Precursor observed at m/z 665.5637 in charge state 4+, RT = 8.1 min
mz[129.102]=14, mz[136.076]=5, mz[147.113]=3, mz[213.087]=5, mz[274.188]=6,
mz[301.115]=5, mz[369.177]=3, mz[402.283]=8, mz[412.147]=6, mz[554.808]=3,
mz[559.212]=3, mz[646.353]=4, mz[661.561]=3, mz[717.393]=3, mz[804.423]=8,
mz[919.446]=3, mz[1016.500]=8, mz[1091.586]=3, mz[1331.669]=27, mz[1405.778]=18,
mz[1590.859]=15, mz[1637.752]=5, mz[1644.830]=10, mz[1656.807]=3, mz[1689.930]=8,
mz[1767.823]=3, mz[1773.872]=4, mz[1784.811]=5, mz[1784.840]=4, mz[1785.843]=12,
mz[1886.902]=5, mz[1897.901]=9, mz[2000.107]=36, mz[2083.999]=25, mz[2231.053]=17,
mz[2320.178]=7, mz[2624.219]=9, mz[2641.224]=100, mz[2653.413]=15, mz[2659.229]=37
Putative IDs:
  QDGQFSVLFTKCDSSPDSAEDVRK	0.99
Modifications: none
Monoisotopic mass: 2658.2232 Da
Mass error: +1.0 ppm
Explained intensity: 35%
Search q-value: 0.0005
Source protein: Alpha-2-HS-glycoprotein (AHSG, P12763)
Protein positions: 121-144
Annotated peaks: 147.113 -> y1 | 402.283 -> y3 | 646.353 -> y5 | 717.393 -> y6 | 804.423 -> y7 | 919.446 -> y8 | 1016.500 -> y9 | 1637.752 -> y15 | 1784.811 -> y16 | 1897.901 -> y17 | 2083.999 -> y19 | 2231.053 -> y20 | 301.115 -> b3 | 129.102 -> y1-H2O | 412.147 -> b4-NH3 | 559.212 -> b5-NH3 | 2659.229 -> parent

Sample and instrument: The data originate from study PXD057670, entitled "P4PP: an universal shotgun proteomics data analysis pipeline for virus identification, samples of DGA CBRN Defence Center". Proteins were proteolysed with trypsin. The measurements were made on Q Exactive.